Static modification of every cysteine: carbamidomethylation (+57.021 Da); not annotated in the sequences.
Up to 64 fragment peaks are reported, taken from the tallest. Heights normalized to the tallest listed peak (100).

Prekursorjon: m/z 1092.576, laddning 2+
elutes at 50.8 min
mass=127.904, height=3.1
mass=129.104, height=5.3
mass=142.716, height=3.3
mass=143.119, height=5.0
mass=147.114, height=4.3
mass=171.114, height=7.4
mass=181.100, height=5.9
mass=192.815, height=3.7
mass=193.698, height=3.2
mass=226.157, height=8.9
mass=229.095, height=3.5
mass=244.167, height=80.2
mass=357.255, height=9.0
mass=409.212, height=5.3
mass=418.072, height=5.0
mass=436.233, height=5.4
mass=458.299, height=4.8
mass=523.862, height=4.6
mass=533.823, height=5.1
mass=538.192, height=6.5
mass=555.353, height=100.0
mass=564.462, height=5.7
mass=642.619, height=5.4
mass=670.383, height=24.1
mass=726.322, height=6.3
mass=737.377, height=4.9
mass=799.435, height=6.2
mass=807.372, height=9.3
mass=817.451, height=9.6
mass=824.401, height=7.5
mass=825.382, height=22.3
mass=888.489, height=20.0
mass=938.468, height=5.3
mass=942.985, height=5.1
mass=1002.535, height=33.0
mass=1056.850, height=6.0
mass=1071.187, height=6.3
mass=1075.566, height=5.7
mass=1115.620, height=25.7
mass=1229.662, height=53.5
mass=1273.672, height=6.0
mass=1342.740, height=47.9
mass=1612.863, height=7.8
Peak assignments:
147.11 y1 +K
244.17 y2 +P
357.26 y3 +L
458.30 y4 +T
555.35 y5 +P
670.38 y6 +D
817.45 y7 +F
888.49 y8 +A
1002.54 y9 +N
1115.62 y10 +L
1229.66 y11 +N
1342.74 y12 +I
1612.86 y16
171.11 b2 +GL
129.10 y1-H2O
226.16 y2-H2O
799.44 y7-H2O
824.40 b10-H2O
825.38 b10-NH3
938.47 b11-NH3
143.12 a2
229.10 internal GNG
Best hit: GLETGNGGGVINLNAFDPTLPK
Assignment confidence: 99%
Elemental formula: C96H154N26O32
Intensity explained: 81%
Bond coverage: 14 of 21
Order not fixed by the main ion series: G1-L2, E3-N6, G7-V10

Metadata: Derived from Homo sapiens. Peptides were fragmented with HCD.